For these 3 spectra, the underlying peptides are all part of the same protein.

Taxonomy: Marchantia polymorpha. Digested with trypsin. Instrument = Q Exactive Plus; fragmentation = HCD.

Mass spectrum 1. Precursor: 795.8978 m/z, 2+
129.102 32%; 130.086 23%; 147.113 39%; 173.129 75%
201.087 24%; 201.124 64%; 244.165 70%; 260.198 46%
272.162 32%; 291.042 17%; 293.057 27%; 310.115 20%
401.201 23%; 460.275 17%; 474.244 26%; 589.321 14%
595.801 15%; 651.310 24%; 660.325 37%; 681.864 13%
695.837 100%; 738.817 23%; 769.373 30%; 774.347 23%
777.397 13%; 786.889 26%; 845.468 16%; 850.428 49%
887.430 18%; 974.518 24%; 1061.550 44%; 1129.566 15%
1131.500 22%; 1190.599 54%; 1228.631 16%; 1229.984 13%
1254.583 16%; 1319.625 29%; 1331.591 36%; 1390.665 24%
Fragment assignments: 129.102 is y1-H2O, 130.086 is y1-NH3, 147.113 is y1, 173.129 is a2, 201.087 is internal AE, 201.124 is b2, 244.165 is a3, 260.198 is y2, 272.162 is b3, 401.201 is b4, 460.275 is y4, 589.321 is y5, 595.801 is y10++, 651.310 is y11-H2O++, 660.325 is y11++, 695.837 is y12++, 786.889 is p-H2O++, 845.468 is y7, 974.518 is y8, 1061.550 is y9, 1131.500 is b10, 1190.599 is y10, 1319.625 is y11, 1331.591 is b12, 1390.665 is y12
Sequence: SLAEESEQKEAELK
Certainty: high, 99%

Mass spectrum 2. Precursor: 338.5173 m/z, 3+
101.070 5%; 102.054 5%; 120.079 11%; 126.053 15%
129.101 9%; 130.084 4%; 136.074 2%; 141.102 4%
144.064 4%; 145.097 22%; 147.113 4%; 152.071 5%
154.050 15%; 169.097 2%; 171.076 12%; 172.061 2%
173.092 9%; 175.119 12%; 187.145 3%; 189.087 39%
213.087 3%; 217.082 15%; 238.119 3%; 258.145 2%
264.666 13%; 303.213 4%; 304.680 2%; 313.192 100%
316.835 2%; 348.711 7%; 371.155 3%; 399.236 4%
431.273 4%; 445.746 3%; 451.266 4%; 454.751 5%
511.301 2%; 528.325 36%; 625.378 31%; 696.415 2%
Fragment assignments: 101.070 is imm(Q), 102.054 is imm(E), 141.102 is internal AP-CO, 145.097 is internal TA-CO, 169.097 is internal AP, 173.092 is internal TA, 175.119 is y1, 189.087 is a2, 217.082 is b2, 264.666 is y4++, 303.213 is y2, 304.680 is y5-NH3++, 313.192 is y5++, 348.711 is y6++, 371.155 is b4-H2O, 399.236 is y7++, 431.273 is y3, 451.266 is internal PPQK, 454.751 is y8-H2O++, 511.301 is y4-NH3, 528.325 is y4, 625.378 is y5, 696.415 is y6
Sequence: SETAPPQKR
Certainty: high, 99%

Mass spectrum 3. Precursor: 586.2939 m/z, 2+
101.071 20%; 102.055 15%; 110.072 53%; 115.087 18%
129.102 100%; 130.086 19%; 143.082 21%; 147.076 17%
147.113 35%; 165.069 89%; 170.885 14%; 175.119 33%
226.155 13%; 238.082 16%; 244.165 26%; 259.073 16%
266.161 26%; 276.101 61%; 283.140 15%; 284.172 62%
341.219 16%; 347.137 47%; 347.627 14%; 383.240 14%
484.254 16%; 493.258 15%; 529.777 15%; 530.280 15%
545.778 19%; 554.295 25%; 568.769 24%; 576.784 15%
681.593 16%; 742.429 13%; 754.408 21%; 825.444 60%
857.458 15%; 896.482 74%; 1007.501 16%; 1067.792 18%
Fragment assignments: 101.071 is imm(Q), 102.055 is imm(E), 110.072 is imm(H), 115.087 is internal AA-CO, 129.102 is y1-H2O, 130.086 is y1-NH3, 143.082 is internal AA, 147.113 is y1, 259.073 is b2-NH3, 266.161 is y2-H2O, 276.101 is b2, 283.140 is b3-CH4SO, 284.172 is y2, 347.137 is b3, 383.240 is y3, 554.295 is p-CH4SO++, 754.408 is y6, 825.444 is y7, 896.482 is y8
Sequence: M[Oxidation]QAAEELVHK
Certainty: high, 99%

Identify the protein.
Uncharacterized protein (AXG93_903s1110, A0A176VZB9).